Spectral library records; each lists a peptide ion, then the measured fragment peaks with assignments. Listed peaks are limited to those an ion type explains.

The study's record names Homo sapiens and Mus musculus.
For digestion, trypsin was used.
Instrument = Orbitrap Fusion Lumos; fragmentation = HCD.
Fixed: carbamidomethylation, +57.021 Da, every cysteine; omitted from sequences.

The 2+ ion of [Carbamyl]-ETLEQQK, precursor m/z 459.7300
145.06   26 = a1
147.11   33 = y1
173.06   54 = b1
256.09   19 = b2-18
257.16   12 = y2-18
258.14   20 = y2-17
274.10   17 = b2
275.17   17 = y2
369.18   16 = b3-18
385.22   21 = y3-18
386.20   26 = y3-17
403.23   23 = y3
514.26   31 = y4-18
515.25   14 = y4-17
532.27   100 = y4
645.36   62 = y5
746.40   85 = y6
Estimated confidence: 0.90

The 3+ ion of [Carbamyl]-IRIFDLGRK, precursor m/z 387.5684
147.11   6 = y1
214.13   5 = internal-GR
237.16   47 = y4^2+
263.10   6 = internal-FD
270.19   7 = internal-RI
296.17   5 = b2-17
313.20   68 = b2
343.21   8 = y3-17
360.24   100 = y3
376.19   4 = internal-IFD
398.29   19 = a3
426.28   56 = b3
456.29   5 = y4-17
473.32   55 = y4
502.80   14 = y8^2+
532.29   18 = internal-RIFD
545.36   6 = a4
570.34   6 = y5-18
573.35   12 = b4
588.35   43 = y5
671.35   9 = b5-17
688.38   81 = b5
735.41   6 = y6
Estimated confidence: 0.85

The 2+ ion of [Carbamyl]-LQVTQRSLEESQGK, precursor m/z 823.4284
147.11   17 = y1
157.10   11 = b1
186.12   14 = y2-18
204.13   67 = y2
285.16   48 = b2
315.17   20 = y3-17
332.19   21 = y3
384.22   15 = b3
419.23   54 = y4
548.27   30 = y5
677.31   22 = y6
681.35   11 = y12^2+
745.38   31 = y13^2+
814.42   34 = precursor-18^2+
814.92   100 = precursor-17^2+
856.46   12 = b7
969.55   33 = b8
1098.59   52 = b9
1161.59   11 = y10
1199.64   12 = a10
1227.63   68 = b10
1245.61   17 = y11-17
1262.63   45 = y11
1296.65   11 = b11-18
1314.66   38 = b11
1361.70   28 = y12
1414.73   19 = a12
1442.72   57 = b12
1499.74   32 = b13
Estimated confidence: 0.90

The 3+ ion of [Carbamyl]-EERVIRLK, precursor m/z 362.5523
145.06   12 = a1
147.11   14 = y1
173.06   11 = b1
305.20   11 = y7^3+
356.88   21 = precursor-17^3+
384.27   10 = y6-17^2+
392.78   23 = y6^2+
399.27   17 = y3-17
405.22   14 = b6-17^2+
413.73   12 = b6^2+
416.30   22 = y3
448.30   18 = y7-18^2+
448.79   24 = y7-17^2+
457.30   100 = y7^2+
458.20   9 = b3
512.36   11 = y4-17
529.38   22 = y4
628.45   13 = y5
Estimated confidence: 0.85